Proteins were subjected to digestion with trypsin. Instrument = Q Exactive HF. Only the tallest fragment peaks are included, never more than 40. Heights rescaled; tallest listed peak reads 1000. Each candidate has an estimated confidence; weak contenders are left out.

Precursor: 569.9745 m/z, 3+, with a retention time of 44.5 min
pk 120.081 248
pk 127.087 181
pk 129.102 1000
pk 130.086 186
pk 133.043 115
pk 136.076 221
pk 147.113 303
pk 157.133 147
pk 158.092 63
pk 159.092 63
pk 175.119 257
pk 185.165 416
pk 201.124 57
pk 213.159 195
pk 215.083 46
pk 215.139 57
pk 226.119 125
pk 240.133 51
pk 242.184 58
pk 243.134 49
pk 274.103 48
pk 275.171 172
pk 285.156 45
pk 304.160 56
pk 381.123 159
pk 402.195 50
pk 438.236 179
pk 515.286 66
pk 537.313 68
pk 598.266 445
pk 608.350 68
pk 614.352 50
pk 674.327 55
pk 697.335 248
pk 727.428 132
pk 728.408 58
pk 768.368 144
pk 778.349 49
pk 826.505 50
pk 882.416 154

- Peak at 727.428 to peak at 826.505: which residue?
  Difference 99.077, in line with valine (V) (residue mass 99.068).

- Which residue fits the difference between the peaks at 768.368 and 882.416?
  The observed gap, 114.048, agrees with the residue mass of asparagine (N), 114.043.

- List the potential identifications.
  IVIKDSAVNAVC[Carbamidomethyl]YGAK (confidence 0.99)

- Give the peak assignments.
  y1-H2O 129.102; y5 598.266; a2 185.165; y1 147.113; y6 697.335; immonium Y 136.076; b2 213.159; y1-NH3 130.086; y4 438.236; y3 275.171; int(C[Carbamidomethyl]YG) 381.123; y8 882.416; y7 768.368; b7 727.428; immonium C(cam) 133.043; int(IK) 242.184; y2-NH3 201.124; int(KDSA) 402.195; b8 826.505; int(DSA) 274.103; int(AVN) 285.156

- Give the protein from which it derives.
  Uncharacterized protein (DPMN_134783, A0A9D4JF71), residues 282 to 297.

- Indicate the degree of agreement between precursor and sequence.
  Theoretical m/z = 569.9748, thus error = -0.5 ppm.

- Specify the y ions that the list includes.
  y1, y3, y4, y5, y6, y7 and y8.